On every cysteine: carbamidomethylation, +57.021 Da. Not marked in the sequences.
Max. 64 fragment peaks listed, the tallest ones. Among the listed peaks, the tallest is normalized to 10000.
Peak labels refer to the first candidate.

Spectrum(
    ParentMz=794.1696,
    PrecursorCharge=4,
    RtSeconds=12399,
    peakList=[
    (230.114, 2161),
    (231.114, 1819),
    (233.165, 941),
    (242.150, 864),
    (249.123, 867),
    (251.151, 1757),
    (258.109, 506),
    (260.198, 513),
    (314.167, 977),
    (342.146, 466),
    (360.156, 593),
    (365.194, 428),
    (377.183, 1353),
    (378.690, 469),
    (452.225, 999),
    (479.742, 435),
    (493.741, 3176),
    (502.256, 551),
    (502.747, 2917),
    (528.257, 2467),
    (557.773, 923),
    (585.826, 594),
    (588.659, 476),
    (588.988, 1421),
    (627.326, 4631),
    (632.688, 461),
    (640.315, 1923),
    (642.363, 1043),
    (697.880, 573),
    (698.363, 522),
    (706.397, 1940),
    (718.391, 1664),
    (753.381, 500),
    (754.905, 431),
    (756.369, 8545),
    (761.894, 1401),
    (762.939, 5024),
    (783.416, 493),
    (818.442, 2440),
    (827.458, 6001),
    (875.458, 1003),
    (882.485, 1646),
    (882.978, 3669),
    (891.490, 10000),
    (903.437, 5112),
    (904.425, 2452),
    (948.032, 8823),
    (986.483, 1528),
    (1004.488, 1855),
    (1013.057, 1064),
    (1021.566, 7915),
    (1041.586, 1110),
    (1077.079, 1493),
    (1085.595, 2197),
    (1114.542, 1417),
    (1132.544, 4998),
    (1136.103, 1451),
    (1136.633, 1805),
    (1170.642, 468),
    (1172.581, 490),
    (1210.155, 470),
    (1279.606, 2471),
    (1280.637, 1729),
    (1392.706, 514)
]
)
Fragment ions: 230.11 internal TQ; 231.11 internal FT-H2O; 242.15 internal LQ; 249.12 internal FT; 251.15 b2; 258.11 internal QE; 260.20 y2; 314.17 b5++; 365.19 b3; 377.18 internal NYV; 378.69 b6++; 452.23 b7++; 493.74 b8-H2O++; 502.75 b8++; 528.26 b4; 557.77 b9-H2O++; 585.83 y10++; 627.33 b5; 640.32 b10++; 642.36 y11++; 697.88 y12-NH3++; 706.40 y12++; 756.37 b6; 762.94 y13++; 827.46 y14++; 882.49 y15-H2O++; 882.98 y15-NH3++; 891.49 y15++; 903.44 b7; 948.03 y16++; 986.48 b8-H2O; 1004.49 b8; 1013.06 y17-NH3++; 1021.57 y17++; 1077.08 y18-NH3++; 1085.60 y18++; 1114.54 b9-H2O; 1132.54 b9; 1170.64 y10; 1279.61 b10; 1392.71 b11
Candidate peptides:
* HLNYVEFTQFLQELQLEHARQAFALK, probability 0.99
Modifications: none; Formula: C147H221N39O40; Precursor mass error: +1.1 ppm; Bonds covered: 16 of 25; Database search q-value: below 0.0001; From protein: Electrogenic aspartate/glutamate antiporter SLC25A12, mitochondrial (Slc25a12, Q8BH59); Location: 144-169; Protein's organism: Mus musculus; Residues the ladder does not order: H1-L2, E17-A24, L25-K26

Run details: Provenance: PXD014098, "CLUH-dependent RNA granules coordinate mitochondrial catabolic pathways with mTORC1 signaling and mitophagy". In terms of species, the sample is from Mus musculus. Conditions of this sample: material: primary hepatocytes; genotype: liver-specific Cluh knockout. Peptides were produced with trypsin as the protease. Setup: Q Exactive, HCD.